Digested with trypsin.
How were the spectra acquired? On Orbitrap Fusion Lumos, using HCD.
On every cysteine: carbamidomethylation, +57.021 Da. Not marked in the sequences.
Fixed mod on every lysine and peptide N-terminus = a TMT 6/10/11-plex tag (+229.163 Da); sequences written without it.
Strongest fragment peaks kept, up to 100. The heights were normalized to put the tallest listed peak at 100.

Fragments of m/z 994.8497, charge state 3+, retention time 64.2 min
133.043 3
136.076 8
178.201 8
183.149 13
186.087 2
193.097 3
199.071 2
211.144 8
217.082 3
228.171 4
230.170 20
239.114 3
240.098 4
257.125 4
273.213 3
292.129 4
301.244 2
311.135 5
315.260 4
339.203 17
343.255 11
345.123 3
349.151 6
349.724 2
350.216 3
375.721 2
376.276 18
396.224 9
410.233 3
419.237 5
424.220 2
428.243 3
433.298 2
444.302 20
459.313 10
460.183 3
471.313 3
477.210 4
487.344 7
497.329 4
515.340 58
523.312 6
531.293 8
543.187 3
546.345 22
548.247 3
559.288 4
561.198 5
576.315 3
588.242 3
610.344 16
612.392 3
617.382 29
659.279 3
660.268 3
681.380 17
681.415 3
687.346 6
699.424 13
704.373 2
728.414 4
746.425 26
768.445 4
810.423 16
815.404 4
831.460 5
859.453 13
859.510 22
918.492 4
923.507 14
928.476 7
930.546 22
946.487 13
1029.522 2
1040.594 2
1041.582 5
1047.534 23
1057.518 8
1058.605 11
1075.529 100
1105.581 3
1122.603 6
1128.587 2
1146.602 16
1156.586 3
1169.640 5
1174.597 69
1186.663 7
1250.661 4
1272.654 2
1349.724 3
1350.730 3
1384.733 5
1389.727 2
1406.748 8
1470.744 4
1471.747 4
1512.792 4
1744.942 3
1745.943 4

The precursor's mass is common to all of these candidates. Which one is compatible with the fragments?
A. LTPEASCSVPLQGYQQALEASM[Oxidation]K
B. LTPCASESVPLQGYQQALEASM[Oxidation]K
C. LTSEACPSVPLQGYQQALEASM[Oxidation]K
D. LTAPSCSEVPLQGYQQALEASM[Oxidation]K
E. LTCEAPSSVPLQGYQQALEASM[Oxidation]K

Answer: D
Looking at matched b and y ions, we get 15 for A, 16 for B, 15 for C, 20 for D and 15 for E.

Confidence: 99%
Ion assignments:
| m/z | ion |
|---|---|
| 376.276 | y1 |
| 523.312 | y2 |
| 610.344 | y3 |
| 681.380 | y4 |
| 810.423 | y5 |
| 923.507 | y6 |
| 1122.603 | y8 |
| 1250.661 | y9 |
| 1470.744 | y11 |
| 343.255 | b1 |
| 444.302 | b2 |
| 515.340 | b3 |
| 612.392 | b4 |
| 699.424 | b5 |
| 859.453 | b6 |
| 946.487 | b7 |
| 1075.529 | b8 |
| 1174.597 | b9 |
| 1384.733 | b11 |
| 1512.792 | b12 |
| 459.313 | y2-CH4SO |
| 546.345 | y3-CH4SO |
| 617.382 | y4-CH4SO |
| 746.425 | y5-CH4SO |
| 859.510 | y6-CH4SO |
| 930.546 | y7-CH4SO |
| 1058.605 | y8-CH4SO |
| 1105.581 | y8-NH3 |
| 1186.663 | y9-CH4SO |
| 1349.724 | y10-CH4SO |
| 1406.748 | y11-CH4SO |
| 1744.942 | y14-CH4SO |
| 497.329 | b3-H2O |
| 681.415 | b5-H2O |
| 928.476 | b7-H2O |
| 1057.518 | b8-H2O |
| 1156.586 | b9-H2O |
| 315.260 | a1 |
| 487.344 | a3 |
| 831.460 | a6 |
| 918.492 | a7 |
| 1047.534 | a8 |
| 1146.602 | a9 |
| 183.149 | internal-PL-CO |
| 186.087 | internal-QG |
| 199.071 | internal-SE-H2O |
| 211.144 | internal-PL |
| 217.082 | internal-SE |
| 257.125 | internal-QQ |
| 292.129 | internal-YQ |
| 339.203 | internal-PLQ |
| 345.123 | internal-PSC |
| 349.151 | internal-QGY |
| 396.224 | internal-PLQG |
| 477.210 | internal-QGYQ |
| 559.288 | internal-PLQGY |
| 561.198 | internal-PSCSE |
| 660.268 | internal-PSCSEV |
| 687.346 | internal-PLQGYQ |
| 133.043 | immonium C(cam) |
| 136.076 | immonium Y |
| 230.170 | tag ion |
| 1350.730 | y10-CH4SO iso1 |
| 1471.747 | y11 iso1 |
| 1745.943 | y14-CH4SO iso1 |